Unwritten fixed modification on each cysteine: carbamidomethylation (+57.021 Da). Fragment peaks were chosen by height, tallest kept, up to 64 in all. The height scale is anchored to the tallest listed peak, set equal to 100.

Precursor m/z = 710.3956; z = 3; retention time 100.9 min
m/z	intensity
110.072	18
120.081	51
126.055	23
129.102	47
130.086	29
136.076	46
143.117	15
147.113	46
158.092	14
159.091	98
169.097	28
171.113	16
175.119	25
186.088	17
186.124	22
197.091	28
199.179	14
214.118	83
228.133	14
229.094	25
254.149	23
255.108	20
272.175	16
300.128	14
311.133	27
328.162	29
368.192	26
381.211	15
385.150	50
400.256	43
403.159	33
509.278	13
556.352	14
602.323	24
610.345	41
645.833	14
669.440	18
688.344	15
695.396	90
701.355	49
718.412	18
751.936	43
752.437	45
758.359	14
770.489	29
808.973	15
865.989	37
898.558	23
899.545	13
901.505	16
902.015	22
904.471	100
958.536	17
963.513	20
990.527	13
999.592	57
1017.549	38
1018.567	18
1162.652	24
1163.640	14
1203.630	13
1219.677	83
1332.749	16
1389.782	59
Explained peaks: 147.11 -> y1, 400.26 -> y4, 556.35 -> y5, 669.44 -> y6, 770.49 -> y7, 898.56 -> y8, 999.59 -> y9, 1162.65 -> y10, 1219.68 -> y11, 610.35 -> y11²⁺, 1332.75 -> y12, 1389.78 -> y13, 695.40 -> y13²⁺, 751.94 -> y14²⁺, 865.99 -> y16²⁺, 901.51 -> y17²⁺, 958.54 -> y18²⁺, 214.12 -> b2, 328.16 -> b3, 129.10 -> y1-H2O, 130.09 -> y1-NH3, 197.09 -> b2-NH3, 311.13 -> b3-NH3, 186.12 -> a2, 143.12 -> internal IG-CO, 158.09 -> internal NA-CO, 171.11 -> internal IG, 186.09 -> internal NA, 228.13 -> internal GLG, 229.09 -> internal NN, 254.15 -> internal PGV, 300.13 -> internal NNA, 136.08 -> Y immonium, 752.44 -> y14²⁺ 13C
Likeliest peptide: VNNAS[+27.9949]LIGLGYTQTLRPGVK
Posterior probability: 90%
Competing matches: none
Modifications: formylation on S5
Theoretical neutral mass: 2128.1641 Da
Precursor error: +0.4 ppm
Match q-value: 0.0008
Protein match: Non-selective voltage-gated ion channel VDAC3 (Vdac3, Q60931)
Location: 237-256
Order taken from the database: V1-N2, S5-L6, P17-V19

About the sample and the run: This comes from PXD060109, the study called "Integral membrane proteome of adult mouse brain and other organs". Organism of origin: Mus musculus. Recorded for this sample: genotype: wild type; material: forebrain; extract: integral membrane fraction (carbonate-extracted); time: adult. Protease for the digest: trypsin.